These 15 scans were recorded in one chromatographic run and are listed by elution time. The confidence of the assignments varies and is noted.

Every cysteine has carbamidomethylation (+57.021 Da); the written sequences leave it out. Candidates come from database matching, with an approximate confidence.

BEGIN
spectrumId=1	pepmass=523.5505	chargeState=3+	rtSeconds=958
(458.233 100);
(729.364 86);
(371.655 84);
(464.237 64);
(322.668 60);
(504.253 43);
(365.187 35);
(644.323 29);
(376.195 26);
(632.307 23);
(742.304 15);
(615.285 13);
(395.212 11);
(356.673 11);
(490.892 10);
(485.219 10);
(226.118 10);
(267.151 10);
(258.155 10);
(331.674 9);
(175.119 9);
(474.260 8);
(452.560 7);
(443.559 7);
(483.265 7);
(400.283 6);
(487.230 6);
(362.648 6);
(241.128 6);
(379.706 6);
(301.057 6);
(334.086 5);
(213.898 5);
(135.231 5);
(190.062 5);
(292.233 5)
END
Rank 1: TRHS[+79.9663]PT[+79.9663]PQQSNR
Assignment confidence: 98%
Other candidates: none
Modified residues: phosphorylation on S4 and phosphorylation on T6
Backbone bonds with an ion: 7 of 11
Precursor neutral mass: 1567.630 Da
Fragment ions: y1 = 175.12, PQ internal = 226.12, b2-NH3 = 241.13, b2 = 258.16, y6-NH3 2+ = 356.67, y6 2+ = 365.19, b6-H3PO4 2+ = 371.66, y3 = 376.20, b3 = 395.21, b4-H3PO4 = 464.24, y4-NH3 = 487.23, precursor-H3PO4 3+ = 490.89, y4 = 504.25, y5-NH3 = 615.29, y5 = 632.31, y6 = 729.36, b6-H3PO4 = 742.30

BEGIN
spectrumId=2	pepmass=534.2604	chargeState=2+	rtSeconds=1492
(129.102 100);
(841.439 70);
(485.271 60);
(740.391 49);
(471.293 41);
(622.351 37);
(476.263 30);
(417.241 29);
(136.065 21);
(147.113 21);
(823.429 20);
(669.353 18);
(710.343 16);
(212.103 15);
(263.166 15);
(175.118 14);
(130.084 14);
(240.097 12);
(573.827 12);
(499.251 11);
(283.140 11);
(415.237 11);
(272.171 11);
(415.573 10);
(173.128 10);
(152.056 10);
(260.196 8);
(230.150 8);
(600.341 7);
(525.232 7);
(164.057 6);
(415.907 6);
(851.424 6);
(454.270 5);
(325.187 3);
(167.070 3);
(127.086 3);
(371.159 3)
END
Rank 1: KTAS[+79.9663]EPNLK
Assignment confidence: 99%
Other candidates: none
Modified residues: phosphorylation on S4
Backbone bonds with an ion: 5 of 8
Precursor neutral mass: 1066.506 Da
Fragment ions: y1-H2O = 129.10, y1-NH3 = 130.08, y1 = 147.11, PN internal = 212.10, b2 = 230.15, y2 = 260.20, PNL internal = 325.19, y4-NH3 = 454.27, y4 = 471.29, precursor-H3PO4 2+ = 485.27, b5-H3PO4 = 499.25, y5 = 600.34, y6-H3PO4 = 669.35, b7-H3PO4 = 710.34, y7-H3PO4 = 740.39, b8-H3PO4 = 823.43, y8-H3PO4 = 841.44

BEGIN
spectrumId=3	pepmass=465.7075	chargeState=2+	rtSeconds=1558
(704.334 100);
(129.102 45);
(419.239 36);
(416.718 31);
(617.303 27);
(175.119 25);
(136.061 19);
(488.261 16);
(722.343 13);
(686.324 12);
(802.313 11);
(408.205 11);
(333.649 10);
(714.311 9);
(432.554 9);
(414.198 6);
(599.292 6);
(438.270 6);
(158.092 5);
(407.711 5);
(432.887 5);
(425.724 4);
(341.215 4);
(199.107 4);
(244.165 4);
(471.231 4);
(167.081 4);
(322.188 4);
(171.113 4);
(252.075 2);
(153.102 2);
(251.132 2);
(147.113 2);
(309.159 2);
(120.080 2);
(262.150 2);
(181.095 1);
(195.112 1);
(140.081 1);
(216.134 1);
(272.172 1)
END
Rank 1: KSES[+79.9663]PFR
Assignment confidence: 99%
Other candidates: none
Modified residues: phosphorylation on S4
Backbone bonds with an ion: 5 of 6
Precursor neutral mass: 929.400 Da
Fragment ions: immonium F = 120.08, y1-NH3 = 158.09, y1 = 175.12, b2-NH3 = 199.11, b2 = 216.13, y5-H3PO4 2+ = 309.16, y2 = 322.19, b4-H3PO4 = 414.20, precursor-H3PO4 2+ = 416.72, y3 = 419.24, y4-H3PO4 = 488.26, y5-H3PO4 = 617.30, y6-H3PO4 = 704.33, y6 = 802.31

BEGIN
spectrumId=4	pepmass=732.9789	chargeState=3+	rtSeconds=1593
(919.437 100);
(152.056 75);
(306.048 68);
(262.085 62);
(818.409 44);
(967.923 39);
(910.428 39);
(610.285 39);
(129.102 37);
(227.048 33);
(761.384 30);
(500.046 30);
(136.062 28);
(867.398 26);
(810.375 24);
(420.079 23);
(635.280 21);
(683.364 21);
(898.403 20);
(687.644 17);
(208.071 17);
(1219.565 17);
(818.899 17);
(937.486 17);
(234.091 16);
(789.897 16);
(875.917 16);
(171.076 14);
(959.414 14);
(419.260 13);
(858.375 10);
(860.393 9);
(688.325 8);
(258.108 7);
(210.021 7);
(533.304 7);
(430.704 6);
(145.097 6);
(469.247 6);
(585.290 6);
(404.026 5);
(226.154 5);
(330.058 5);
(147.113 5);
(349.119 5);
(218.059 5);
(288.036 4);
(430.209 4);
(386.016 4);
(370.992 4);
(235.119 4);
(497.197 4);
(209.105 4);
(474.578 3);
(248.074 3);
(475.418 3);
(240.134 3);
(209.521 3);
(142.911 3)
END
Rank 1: TCSDGGPSSELAHS[+79.9663]PTNSGKK
Assignment confidence: 95%
Other candidates: none
Modified residues: phosphorylation on S14
Backbone bonds with an ion: 9 of 20
Precursor neutral mass: 2195.915 Da
Fragment ions: y1-H2O = 129.10, y1 = 147.11, AH internal = 209.11, a2 = 234.09, b2 = 262.09, b3 = 349.12, y4 = 419.26, y9-H3PO4 2+ = 469.25, y5 = 533.30, PSSELA internal = 585.29, y11 2+ = 610.29, y15-H3PO4 2+ = 761.38, y16-H3PO4 2+ = 789.90, y15 2+ = 810.38, y17-H3PO4 2+ = 818.41, y17 2+ = 867.40, y18-H3PO4 2+ = 875.92, y8 = 898.40, y19-H3PO4 2+ = 919.44, y9-H3PO4 = 937.49, y19-H2O 2+ = 959.41, y11 = 1219.57

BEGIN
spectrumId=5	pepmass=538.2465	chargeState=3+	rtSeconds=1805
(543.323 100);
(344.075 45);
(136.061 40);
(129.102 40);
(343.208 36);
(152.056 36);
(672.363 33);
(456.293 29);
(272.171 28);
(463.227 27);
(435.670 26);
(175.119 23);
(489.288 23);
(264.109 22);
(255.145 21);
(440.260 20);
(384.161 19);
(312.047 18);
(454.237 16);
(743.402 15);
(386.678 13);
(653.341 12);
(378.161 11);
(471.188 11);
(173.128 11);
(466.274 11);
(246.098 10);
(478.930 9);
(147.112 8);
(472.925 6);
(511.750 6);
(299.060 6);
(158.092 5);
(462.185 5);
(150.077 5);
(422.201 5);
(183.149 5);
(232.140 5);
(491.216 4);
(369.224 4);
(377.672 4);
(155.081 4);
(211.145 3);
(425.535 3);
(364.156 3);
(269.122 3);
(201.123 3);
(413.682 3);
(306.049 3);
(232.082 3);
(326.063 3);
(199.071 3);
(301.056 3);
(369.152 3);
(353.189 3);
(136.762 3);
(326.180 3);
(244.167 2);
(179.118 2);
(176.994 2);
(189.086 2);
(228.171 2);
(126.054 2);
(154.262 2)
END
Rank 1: KRS[+79.9663]SSEDAESLAPR
Assignment confidence: 35%
Other candidates: KRSS[+79.9663]SEDAESLAPR (30%); KRSSS[+79.9663]EDAESLAPR (30%)
Localization is not certain.
Precursor neutral mass: 1611.718 Da
Fragment ions (top candidate): y1-NH3 = 158.09, SL-CO internal = 173.13, y1 = 175.12, SL internal = 201.12, y2-NH3 = 255.15, y2 = 272.17, y3-NH3 = 326.18, y3 = 343.21, b6-H2O 2+ = 369.15, b6 2+ = 378.16, b7-H3PO4 2+ = 386.68, b8-H3PO4 2+ = 422.20, b7 2+ = 435.67, y4 = 456.29, b8-H2O 2+ = 462.19, b8 2+ = 471.19, y5 = 543.32, y6 = 672.36, y7 = 743.40

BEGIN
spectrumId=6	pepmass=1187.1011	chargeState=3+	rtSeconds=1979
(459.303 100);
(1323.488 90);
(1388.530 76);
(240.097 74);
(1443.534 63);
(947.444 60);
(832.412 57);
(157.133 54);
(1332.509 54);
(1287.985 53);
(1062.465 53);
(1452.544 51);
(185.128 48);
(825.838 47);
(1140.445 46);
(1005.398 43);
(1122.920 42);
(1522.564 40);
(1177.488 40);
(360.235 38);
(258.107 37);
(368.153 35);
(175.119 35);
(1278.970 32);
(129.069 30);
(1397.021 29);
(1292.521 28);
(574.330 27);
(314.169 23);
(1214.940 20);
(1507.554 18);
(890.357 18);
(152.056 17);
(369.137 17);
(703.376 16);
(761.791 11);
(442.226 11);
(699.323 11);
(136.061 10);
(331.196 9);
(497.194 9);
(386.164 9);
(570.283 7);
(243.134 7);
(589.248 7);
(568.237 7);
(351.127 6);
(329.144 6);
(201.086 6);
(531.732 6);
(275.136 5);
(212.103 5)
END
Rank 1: ALEQQEAES[+79.9663]DS[+79.9663]SDTEEKDDDDDDEEDVGKR
Assignment confidence: 45%
Other candidates: ALEQQEAES[+79.9663]DSS[+79.9663]DTEEKDDDDDDEEDVGKR (30%); ALEQQEAESDS[+79.9663]S[+79.9663]DTEEKDDDDDDEEDVGKR (20%)
Localization is not certain.
Precursor neutral mass: 3558.281 Da
Fragment ions (top candidate): a2 = 157.13, y1 = 175.12, b2 = 185.13, EA internal = 201.09, EQ-H2O internal = 240.10, LE internal = 243.13, EQ internal = 258.11, b3 = 314.17, QEA internal = 329.14, y3 = 360.24, EQQ-H2O internal = 368.15, EQQ internal = 386.16, b4 = 442.23, y4 = 459.30, y9 2+ = 531.73, b5 = 570.28, y5 = 574.33, y10 2+ = 589.25, b6 = 699.32, y6 = 703.38, y13 2+ = 761.79, y14 2+ = 825.84, y7 = 832.41, y15 2+ = 890.36, y8 = 947.44, y17 2+ = 1005.40, y9 = 1062.47, y10 = 1177.49, y11 = 1292.52, y13 = 1522.56

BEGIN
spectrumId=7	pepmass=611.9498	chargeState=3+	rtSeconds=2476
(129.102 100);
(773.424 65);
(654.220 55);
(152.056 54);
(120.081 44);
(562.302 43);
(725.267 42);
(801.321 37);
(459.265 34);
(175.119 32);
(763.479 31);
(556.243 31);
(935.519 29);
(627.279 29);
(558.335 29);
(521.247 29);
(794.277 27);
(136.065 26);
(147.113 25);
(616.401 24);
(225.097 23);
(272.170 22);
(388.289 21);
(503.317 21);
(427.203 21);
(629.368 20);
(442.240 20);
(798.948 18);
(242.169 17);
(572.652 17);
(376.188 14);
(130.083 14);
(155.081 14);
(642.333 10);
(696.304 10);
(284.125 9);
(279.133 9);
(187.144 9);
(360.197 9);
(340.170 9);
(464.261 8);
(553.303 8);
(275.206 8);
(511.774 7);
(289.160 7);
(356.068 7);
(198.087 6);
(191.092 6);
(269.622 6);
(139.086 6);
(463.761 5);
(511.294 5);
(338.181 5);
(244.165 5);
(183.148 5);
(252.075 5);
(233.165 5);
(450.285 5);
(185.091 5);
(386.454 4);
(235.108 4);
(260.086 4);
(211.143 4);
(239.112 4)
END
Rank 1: RNS[+79.9663]SEASSGDFLDLKK
Assignment confidence: 65%
Other candidates: RNSS[+79.9663]EASSGDFLDLKK (35%)
Localization is not certain.
Precursor neutral mass: 1832.828 Da
Fragment ions (top candidate): immonium F = 120.08, y1-H2O = 129.10, y1 = 147.11, SGD internal = 260.09, y2 = 275.21, b3-H3PO4 = 340.17, DFL internal = 376.19, y3 = 388.29, b4-H3PO4 = 427.20, y8-H2O 2+ = 459.27, y4 = 503.32, y9 2+ = 511.77, b5-H3PO4 = 556.24, y5 = 616.40, b6-H3PO4 = 627.28, b5 = 654.22, b6 = 725.27, y6 = 763.48, b7-H2O = 794.28, y8 = 935.52

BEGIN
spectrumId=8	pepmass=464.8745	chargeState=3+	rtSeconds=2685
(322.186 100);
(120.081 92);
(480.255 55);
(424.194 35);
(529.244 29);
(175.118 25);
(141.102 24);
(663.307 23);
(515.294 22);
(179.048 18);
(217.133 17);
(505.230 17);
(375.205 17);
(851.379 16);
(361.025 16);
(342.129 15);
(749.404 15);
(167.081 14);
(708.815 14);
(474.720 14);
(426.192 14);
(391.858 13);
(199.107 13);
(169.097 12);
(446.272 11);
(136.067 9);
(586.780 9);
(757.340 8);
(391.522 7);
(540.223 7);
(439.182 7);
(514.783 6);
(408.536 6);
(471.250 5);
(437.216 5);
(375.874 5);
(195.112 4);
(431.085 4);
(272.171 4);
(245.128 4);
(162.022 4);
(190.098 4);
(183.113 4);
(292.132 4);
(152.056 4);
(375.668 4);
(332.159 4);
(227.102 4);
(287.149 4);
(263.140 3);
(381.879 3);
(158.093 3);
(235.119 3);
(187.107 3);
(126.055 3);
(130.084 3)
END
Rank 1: APPS[+79.9663]LPHS[+79.9663]ASLR
Assignment confidence: 95%
Other candidates: none
Modified residues: phosphorylation on S4 and phosphorylation on S8
Backbone bonds with an ion: 5 of 11
Precursor neutral mass: 1391.602 Da
Fragment ions: a2 = 141.10, y1-NH3 = 158.09, b2 = 169.10, y1 = 175.12, y7-H3PO4 2+ = 375.21, y6 2+ = 375.67, y7 2+ = 424.19, y4 = 446.27, y5-H3PO4 = 515.29, y7-H3PO4 = 749.40

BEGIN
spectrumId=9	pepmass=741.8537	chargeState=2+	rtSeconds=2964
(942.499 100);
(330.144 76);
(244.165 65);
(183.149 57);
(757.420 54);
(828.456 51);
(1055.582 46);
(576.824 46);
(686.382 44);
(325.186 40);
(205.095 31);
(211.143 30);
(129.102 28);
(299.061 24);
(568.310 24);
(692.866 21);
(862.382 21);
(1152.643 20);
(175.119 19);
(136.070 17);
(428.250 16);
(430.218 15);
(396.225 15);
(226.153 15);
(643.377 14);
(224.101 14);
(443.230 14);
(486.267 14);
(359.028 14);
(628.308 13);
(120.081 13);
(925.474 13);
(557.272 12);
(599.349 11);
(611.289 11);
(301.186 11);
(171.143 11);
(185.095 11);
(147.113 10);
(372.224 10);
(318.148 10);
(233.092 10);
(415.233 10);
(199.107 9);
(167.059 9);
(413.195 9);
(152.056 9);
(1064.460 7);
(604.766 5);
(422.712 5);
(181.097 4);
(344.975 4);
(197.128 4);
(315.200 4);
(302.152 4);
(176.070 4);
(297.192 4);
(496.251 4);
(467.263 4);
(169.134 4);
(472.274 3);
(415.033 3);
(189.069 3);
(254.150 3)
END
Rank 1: S[+79.9663]YPLNAASLNGAPK
Assignment confidence: 99%
Other candidates: none
Modified residues: phosphorylation on S1
Backbone bonds with an ion: 12 of 13
Precursor neutral mass: 1481.693 Da
Fragment ions: y1-H2O = 129.10, y1 = 147.11, PL-CO internal = 183.15, PL internal = 211.14, y2-H2O = 226.15, b2-H3PO4 = 233.09, y2 = 244.17, y3-H2O = 297.19, y3 = 315.20, PLN internal = 325.19, b3-H3PO4 = 330.14, y4 = 372.22, PLNA internal = 396.23, b4-H3PO4 = 443.23, PLNAA internal = 467.26, y5 = 486.27, b5-H3PO4 = 557.27, y12-NH3 2+ = 568.31, y12 2+ = 576.82, y6 = 599.35, b6-H3PO4 = 628.31, y7 = 686.38, precursor-H3PO4 2+ = 692.87, y8 = 757.42, y9 = 828.46, y10-NH3 = 925.47, y10 = 942.50, y11 = 1055.58, y12 = 1152.64

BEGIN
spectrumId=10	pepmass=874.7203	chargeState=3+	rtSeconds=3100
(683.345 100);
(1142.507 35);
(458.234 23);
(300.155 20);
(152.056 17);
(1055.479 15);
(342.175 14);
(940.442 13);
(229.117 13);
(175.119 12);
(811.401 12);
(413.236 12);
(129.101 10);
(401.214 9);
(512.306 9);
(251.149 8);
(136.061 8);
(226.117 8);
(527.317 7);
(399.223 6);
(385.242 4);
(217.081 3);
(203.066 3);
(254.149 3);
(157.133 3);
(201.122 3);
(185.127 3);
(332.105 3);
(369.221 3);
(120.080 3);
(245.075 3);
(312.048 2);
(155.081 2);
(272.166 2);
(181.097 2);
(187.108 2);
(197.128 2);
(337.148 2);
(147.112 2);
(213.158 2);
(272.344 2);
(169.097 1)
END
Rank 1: VEAIVIS[+79.9663]DEETDVSDEQPQGPER
Assignment confidence: 55%
Other candidates: VEAIVISDEET[+79.9663]DVSDEQPQGPER (45%)
Localization is not certain.
Precursor neutral mass: 2621.139 Da
Fragment ions (top candidate): GP internal = 155.08, AI-CO internal = 157.13, VS-H2O internal = 169.10, y1 = 175.12, AI internal = 185.13, VS internal = 187.11, a2 = 201.12, SD internal = 203.07, IV internal = 213.16, TD internal = 217.08, QP internal = 226.12, b2 = 229.12, DE internal = 245.08, b3 = 300.16, SDE internal = 332.11, y6 2+ = 342.18, a4 = 385.24, y3 = 401.21, b4 = 413.24, y4 = 458.23, b5 = 512.31, y6 = 683.35, y7 = 811.40, y8 = 940.44, y9 = 1055.48, y10 = 1142.51

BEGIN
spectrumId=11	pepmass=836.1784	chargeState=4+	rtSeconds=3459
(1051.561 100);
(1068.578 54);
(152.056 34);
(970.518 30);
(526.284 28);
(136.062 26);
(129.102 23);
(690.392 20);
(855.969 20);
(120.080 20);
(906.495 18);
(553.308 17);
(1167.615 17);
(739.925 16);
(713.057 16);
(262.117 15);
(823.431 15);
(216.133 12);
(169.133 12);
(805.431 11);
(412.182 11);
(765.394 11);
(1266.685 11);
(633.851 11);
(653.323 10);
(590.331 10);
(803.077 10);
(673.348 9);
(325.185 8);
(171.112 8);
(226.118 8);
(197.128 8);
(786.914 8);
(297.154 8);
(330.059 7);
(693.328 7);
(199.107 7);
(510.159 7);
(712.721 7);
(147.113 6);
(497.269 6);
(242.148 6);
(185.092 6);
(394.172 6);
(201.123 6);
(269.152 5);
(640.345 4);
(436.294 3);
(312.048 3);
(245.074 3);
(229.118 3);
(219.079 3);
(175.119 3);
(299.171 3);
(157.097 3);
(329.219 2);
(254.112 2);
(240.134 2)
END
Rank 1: GGS[+79.9663]LDIQGLSPTPVQTTMVLSKPGGSLASHVAR
Assignment confidence: 95%
Other candidates: none
Modified residues: phosphorylation on S3
Backbone bonds with an ion: 14 of 32
Precursor neutral mass: 3340.684 Da
Fragment ions: SP-CO internal = 157.10, PV-CO internal = 169.13, GL internal = 171.11, y1 = 175.12, SP internal = 185.09, PV internal = 197.13, PT internal = 199.11, LS internal = 201.12, SK internal = 216.13, LD internal = 229.12, IQ internal = 242.15, b4-H3PO4 = 297.15, IQG internal = 299.17, PVQ internal = 325.19, LSK internal = 329.22, b5-H3PO4 = 412.18, b5 = 510.16, y11 2+ = 526.28, y12 2+ = 590.33, y13 2+ = 633.85, y6 = 640.35, b7-H3PO4 = 653.32, y14 2+ = 690.39, y21 3+ = 712.72, y21 3+ M+1 = 713.06, y15 2+ = 739.93, y16 2+ = 805.43, b9-H3PO4 = 823.43, y17 2+ = 855.97, y18 2+ = 906.50, y19 2+ = 970.52, y11 = 1051.56, y21 2+ = 1068.58, y23 2+ = 1167.62, y13 = 1266.69

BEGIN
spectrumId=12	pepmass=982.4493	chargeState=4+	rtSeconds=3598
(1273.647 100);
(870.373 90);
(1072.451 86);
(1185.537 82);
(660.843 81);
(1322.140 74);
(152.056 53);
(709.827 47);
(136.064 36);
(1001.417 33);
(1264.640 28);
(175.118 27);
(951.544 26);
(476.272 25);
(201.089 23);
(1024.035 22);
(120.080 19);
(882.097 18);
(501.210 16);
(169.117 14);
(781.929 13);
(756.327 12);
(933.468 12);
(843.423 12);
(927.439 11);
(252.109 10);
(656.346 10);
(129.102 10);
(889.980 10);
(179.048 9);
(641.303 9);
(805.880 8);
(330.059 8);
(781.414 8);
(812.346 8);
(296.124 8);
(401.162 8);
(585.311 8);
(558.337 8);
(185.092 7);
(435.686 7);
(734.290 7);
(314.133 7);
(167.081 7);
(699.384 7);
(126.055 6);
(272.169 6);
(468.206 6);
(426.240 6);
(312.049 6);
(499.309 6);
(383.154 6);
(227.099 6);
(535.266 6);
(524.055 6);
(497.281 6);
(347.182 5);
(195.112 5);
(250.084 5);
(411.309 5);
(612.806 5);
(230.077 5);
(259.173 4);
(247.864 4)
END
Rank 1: HNLFEDNMALPS[+79.9663]ESVSSLTDLKPPTGSNQAS[+79.9663]PARR
Assignment confidence: 20%
Other candidates: HNLFEDNMALPSES[+79.9663]VSSLTDLKPPTGSNQAS[+79.9663]PARR (15%); HNLFEDNMALPSESVS[+79.9663]SLTDLKPPTGSNQAS[+79.9663]PARR (10%); HNLFEDNMALPSESVSS[+79.9663]LTDLKPPTGSNQAS[+79.9663]PARR (10%)
Localization is not certain.
Precursor neutral mass: 3925.768 Da
Fragment ions (top candidate): immonium F = 120.08, y1 = 175.12, PP internal = 195.11, DN internal = 230.08, b2 = 252.11, b3-H2O = 347.18, b7 2+ = 435.69, y4 = 499.31, b8 2+ = 501.21, b5 = 641.30, y13-H3PO4 2+ = 660.84, y13 2+ = 709.83, b6 = 756.33, b7 = 870.37, b8 = 1001.42, b9 = 1072.45, b10 = 1185.54

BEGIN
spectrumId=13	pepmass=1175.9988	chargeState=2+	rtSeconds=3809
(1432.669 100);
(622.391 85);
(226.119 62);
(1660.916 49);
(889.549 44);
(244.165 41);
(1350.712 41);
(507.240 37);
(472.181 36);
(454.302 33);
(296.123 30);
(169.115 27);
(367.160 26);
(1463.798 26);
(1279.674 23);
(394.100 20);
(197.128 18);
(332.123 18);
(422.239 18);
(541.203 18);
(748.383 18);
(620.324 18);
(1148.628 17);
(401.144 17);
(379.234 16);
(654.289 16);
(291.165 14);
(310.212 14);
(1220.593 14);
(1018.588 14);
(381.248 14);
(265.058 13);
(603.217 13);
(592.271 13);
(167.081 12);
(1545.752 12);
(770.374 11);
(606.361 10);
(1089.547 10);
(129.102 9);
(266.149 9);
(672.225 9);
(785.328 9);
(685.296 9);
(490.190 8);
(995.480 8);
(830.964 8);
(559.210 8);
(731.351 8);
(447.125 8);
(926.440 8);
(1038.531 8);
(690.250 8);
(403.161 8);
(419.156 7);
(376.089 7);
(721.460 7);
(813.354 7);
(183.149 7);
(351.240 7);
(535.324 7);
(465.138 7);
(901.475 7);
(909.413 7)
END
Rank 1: MSSFDAS[+79.9663]LPDMNNLQISEGSK
Assignment confidence: 40%
Other candidates: MS[+79.9663]SFDASLPDMNNLQISEGSK (25%); MSS[+79.9663]FDASLPDMNNLQISEGSK (25%)
Localization is not certain.
Precursor neutral mass: 2349.983 Da
Fragment ions (top candidate): y1-H2O = 129.10, y3 = 291.17, y5 = 507.24, y6 = 620.32, y7-NH3 = 731.35, y7 = 748.38, y10 = 1089.55, y11 = 1220.59, y13 = 1432.67, y14 = 1545.75

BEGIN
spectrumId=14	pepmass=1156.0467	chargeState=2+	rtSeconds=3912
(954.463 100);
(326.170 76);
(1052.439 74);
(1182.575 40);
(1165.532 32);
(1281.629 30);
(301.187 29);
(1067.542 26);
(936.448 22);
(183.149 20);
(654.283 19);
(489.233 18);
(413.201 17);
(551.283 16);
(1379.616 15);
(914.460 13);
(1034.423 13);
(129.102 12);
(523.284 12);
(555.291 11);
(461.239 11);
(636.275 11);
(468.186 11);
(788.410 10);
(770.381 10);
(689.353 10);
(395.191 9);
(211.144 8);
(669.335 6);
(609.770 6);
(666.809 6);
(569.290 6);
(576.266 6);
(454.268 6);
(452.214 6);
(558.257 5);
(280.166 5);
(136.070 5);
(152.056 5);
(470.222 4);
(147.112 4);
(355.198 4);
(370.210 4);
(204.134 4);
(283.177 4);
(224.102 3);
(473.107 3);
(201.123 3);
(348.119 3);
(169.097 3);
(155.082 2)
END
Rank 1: VGSPLDYSLVDLPSTNGQS[+79.9663]PGK
Assignment confidence: 99%
Other candidates: none
Modified residues: phosphorylation on S19
Backbone bonds with an ion: 9 of 21
Precursor neutral mass: 2310.079 Da
Fragment ions: a2 = 129.10, y1 = 147.11, PG internal = 155.08, PL-CO internal = 183.15, SL internal = 201.12, y2 = 204.13, PL internal = 211.14, y3-H2O = 283.18, y3 = 301.19, PLD internal = 326.17, GSPL internal = 355.20, y4-H3PO4 = 370.21, SPLD internal = 413.20, b5 = 454.27, y4 = 468.19, PLDY internal = 489.23, b6-H2O = 551.28, y6-H3PO4 = 555.29, b6 = 569.29, PLDYS internal = 576.27, y7-H3PO4 = 669.34, PLDYSL internal = 689.35, y8-H3PO4 = 770.38, b9-H2O = 914.46, y10-H3PO4 = 954.46, y10-H2O = 1034.42, y10 = 1052.44, y11-H3PO4 = 1067.54, y11 = 1165.53, y12-H3PO4 = 1182.58, y13-H3PO4 = 1281.63, y13 = 1379.62

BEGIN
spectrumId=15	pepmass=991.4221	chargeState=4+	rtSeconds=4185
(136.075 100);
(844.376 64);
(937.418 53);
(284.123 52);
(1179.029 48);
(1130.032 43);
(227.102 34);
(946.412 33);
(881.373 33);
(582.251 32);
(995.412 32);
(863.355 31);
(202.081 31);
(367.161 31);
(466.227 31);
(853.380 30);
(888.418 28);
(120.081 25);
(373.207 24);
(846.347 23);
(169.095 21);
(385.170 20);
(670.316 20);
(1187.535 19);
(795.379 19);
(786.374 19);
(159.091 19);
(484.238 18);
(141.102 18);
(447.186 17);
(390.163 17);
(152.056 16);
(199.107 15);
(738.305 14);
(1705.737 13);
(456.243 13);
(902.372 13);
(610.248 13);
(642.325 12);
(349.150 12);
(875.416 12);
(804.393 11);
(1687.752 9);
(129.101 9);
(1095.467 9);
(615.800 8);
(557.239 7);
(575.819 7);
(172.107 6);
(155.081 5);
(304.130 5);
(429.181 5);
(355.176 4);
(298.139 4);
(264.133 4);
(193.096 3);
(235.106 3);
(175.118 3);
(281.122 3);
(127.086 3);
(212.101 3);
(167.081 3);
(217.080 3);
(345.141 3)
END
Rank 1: SNFSSGPGFPEYGYPADTVWPAMEQVS[+79.9663]SRPTS[+79.9663]PEK
Assignment confidence: 35%
Other candidates: SNFSSGPGFPEYGYPADTVWPAMEQVSS[+79.9663]RPTS[+79.9663]PEK (15%)
Localization is not certain.
Precursor neutral mass: 3961.659 Da
Fragment ions (top candidate): immonium F = 120.08, y1-H2O = 129.10, immonium Y = 136.08, immonium W = 159.09, b2 = 202.08, GPG internal = 212.10, PAD internal = 284.12, b3 = 349.15, WPA internal = 355.18, y3 = 373.21, PADT internal = 385.17, PEY internal = 390.16, PAME internal = 429.18, PEYG internal = 447.19, PADTV internal = 484.24, PAMEQ internal = 557.24, PEYGY internal = 610.25, PADTVW internal = 670.32, y6 = 738.31, y15-H3PO4 2+ = 853.38, b9 = 881.37, y15 2+ = 902.37, y16 2+ = 995.41, y18 2+ = 1095.47

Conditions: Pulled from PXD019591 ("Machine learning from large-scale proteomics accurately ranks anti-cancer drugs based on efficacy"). Source organism: Homo sapiens. The sample: material: cancer cell line. The enzyme used for digestion was trypsin. The spectra were recorded on Q Exactive Plus.